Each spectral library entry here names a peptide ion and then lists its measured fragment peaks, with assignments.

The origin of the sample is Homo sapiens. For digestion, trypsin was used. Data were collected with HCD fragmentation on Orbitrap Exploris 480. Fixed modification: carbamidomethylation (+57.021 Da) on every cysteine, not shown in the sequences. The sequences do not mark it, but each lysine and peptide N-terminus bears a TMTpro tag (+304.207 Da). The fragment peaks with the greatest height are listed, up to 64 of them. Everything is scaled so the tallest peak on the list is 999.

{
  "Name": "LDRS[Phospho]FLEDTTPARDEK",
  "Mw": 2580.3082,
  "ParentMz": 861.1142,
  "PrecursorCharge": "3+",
  "ms2": {"110.071": 208, "115.087": 57, "120.081": [43, "Imm-F"], "138.055": 56, "155.082": 101, "169.098": 58, "175.119": 61, "195.113": 89, "199.108": 56, "226.119": 60, "227.103": 75, "230.170": 111, "233.181": 80, "252.135": 45, "266.151": 43, "305.215": [189, "tag ion"], "323.172": 55, "323.225": 231, "388.289": 161, "451.230": 71, "451.320": [350, "y1+"], "461.304": 66, "510.294": [65, "y6++"], "511.264": 45, "522.358": 45, "533.324": [95, "b2+"], "548.373": 65, "550.389": 47, "584.658": 43, "611.342": [338, "y8++"], "619.375": 89, "651.014": 54, "661.382": 43, "664.378": 42, "668.856": [55, "y9++"], "748.415": 65, "758.451": [67, "b4-H3PO4+"], "808.439": 69, "813.774": 79, "814.444": 42, "822.450": 143, "822.778": 259, "828.451": [999, "parent-H3PO4+++"], "834.454": 346, "890.474": 150, "894.975": [49, "b13-H3PO4++"], "897.962": [45, "y13-H3PO4++"], "952.497": [73, "b14-H3PO4++"], "976.014": [59, "y14-H3PO4++"], "1017.508": 51, "1026.024": 109, "1060.540": 50, "1127.594": 62, "1153.094": 93, "1155.103": 144, "1161.607": 201, "1163.611": 208, "1170.617": 70, "1173.620": 82, "1175.593": 57, "1177.608": 66, "1221.672": [59, "y8+"], "1262.672": [201, "b8-H3PO4+"], "1280.684": 71}
}
ID confidence: 99%